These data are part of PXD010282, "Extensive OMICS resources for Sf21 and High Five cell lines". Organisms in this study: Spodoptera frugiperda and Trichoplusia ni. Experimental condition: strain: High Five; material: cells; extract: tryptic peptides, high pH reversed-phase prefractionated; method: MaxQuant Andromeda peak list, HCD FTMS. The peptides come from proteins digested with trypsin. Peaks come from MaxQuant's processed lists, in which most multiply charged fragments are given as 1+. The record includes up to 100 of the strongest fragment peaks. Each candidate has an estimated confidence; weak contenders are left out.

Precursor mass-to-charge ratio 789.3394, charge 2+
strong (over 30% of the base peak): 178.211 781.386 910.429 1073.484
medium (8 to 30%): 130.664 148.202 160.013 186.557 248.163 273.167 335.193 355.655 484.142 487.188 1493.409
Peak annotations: 248.163 is y2+, 335.193 is y3+, 781.386 is y8+, 910.429 is y9+, 1073.484 is y10+
Peptide call: DSSNTYEGFNGASTK
Match probability: 0.90
PTMs: none; Mass error: +0.1 ppm; Matched intensity: 65%; Bonds covered: 5 of 14; Organism: Trichoplusia ni; Neutral mass: 1576.664 Da